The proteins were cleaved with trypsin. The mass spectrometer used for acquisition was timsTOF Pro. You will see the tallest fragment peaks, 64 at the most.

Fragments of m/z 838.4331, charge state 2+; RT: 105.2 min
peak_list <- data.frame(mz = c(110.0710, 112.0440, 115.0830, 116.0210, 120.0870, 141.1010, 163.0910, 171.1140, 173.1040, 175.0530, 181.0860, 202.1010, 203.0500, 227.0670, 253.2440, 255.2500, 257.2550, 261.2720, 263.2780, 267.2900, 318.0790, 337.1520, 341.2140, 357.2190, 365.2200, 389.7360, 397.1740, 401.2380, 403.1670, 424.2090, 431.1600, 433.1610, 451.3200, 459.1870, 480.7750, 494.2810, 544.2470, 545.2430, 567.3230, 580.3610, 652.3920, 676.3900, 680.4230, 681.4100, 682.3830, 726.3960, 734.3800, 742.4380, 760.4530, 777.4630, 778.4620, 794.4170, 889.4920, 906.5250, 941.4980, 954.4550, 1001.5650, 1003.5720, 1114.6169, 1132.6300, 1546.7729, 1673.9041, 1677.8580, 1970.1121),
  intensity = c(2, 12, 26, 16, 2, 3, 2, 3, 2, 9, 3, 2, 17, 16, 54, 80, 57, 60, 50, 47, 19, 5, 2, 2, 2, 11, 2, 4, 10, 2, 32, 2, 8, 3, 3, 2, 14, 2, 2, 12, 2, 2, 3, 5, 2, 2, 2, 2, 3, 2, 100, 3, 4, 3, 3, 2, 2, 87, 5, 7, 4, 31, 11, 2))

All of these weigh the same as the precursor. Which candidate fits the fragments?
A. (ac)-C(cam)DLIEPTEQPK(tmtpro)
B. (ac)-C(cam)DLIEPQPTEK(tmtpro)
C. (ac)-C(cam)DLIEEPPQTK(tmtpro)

Candidate B, (ac)-C(cam)DLIEPQPTEK(tmtpro). Matched fragment ions of the b and y series: 8 for A, 11 for B and 8 for C.

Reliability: confident
Ion assignments: 451.3200 = y1; 580.3610 = y2; 681.4100 = y3; 778.4620 = y4; 906.5250 = y5; 1003.5720 = y6; 1132.6300 = y7; 203.0500 = b1; 318.0790 = b2; 431.1600 = b3; 544.2470 = b4; 760.4530 = y4-H2O; 889.4920 = y5-NH3; 1114.6169 = y7-H2O; 175.0530 = a1; 403.1670 = a3